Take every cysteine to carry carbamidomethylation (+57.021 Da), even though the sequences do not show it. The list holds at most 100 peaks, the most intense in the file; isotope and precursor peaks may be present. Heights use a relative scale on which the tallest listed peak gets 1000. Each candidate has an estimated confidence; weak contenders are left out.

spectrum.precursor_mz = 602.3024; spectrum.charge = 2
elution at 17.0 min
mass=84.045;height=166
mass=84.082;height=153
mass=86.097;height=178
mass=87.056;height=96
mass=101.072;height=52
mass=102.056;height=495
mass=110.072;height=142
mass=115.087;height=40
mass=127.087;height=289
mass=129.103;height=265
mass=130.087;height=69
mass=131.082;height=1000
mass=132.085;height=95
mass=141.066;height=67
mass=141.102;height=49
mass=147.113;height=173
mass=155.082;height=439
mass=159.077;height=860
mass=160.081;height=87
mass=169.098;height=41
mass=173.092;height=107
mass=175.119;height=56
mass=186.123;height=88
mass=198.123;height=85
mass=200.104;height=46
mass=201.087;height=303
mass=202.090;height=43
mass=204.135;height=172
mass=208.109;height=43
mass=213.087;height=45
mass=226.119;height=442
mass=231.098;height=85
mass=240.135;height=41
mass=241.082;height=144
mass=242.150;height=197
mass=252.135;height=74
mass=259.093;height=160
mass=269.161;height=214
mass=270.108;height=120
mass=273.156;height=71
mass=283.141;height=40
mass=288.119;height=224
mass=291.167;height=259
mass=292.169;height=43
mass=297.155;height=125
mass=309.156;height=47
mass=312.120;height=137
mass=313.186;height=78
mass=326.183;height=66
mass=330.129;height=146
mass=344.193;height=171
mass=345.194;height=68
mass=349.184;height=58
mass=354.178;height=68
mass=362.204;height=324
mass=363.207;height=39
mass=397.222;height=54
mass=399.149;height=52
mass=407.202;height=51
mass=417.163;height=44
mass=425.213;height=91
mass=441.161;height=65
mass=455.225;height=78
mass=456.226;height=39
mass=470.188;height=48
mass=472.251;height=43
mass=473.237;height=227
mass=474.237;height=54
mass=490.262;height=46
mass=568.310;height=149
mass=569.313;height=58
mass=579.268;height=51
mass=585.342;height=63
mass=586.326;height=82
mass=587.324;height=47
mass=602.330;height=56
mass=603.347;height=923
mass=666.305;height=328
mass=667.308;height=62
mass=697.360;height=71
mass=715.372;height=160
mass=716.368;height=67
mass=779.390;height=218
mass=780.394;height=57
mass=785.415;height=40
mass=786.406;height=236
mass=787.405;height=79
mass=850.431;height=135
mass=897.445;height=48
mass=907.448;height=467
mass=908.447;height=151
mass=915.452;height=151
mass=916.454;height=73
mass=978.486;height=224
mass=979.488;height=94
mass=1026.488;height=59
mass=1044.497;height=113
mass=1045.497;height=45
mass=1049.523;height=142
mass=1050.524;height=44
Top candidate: GPAAGAISTESSR
Match probability: 99%
Monoisotopic mass: 1202.5891 Da; Bond coverage: 8 of 12; Source protein: Biopolymer transporter ExbB (Pden_1405, A1B1W2); Protein positions: 171-183; Neutral mass: 1202.590 Da; Stretches of unproven order: G1-P2, S8-E10
Identified fragments:
ion	m/z
y1 +R	175.12
y3 +SS	349.18
y6 +STE	666.31
y7 +I	779.39
y8 +A	850.43
y9 +G	907.45
y10 +A	978.49
y11 +A	1049.52
b2 +GP	155.08
b3 +A	226.12
b4 +A	297.16
b5 +G	354.18
b6 +A	425.21
b3-H2O	208.11
b6-H2O	407.20
a2	127.09
a3	198.12
a4	269.16
a5	326.18
a6	397.22
int. AAG	200.10
int. PAA	240.14
int. GAI	242.15
int. AGAI	313.19
immonium E-H2O	84.05
immonium L/I	86.10
immonium E	102.06
y6 iso1	667.31
y7 iso1	780.39
y9 iso1	908.45
y10 iso1	979.49
y11 iso1	1050.52

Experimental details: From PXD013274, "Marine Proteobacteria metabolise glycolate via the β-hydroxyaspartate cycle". Sample source (organism): Paracoccus denitrificans PD1222. Experimental condition: strain: PD1222; material: cells; time: mid-exponential phase; extract: SDS lysate, tryptic peptides (SP3). The digest was prepared with trypsin. MS/MS acquired on Q Exactive.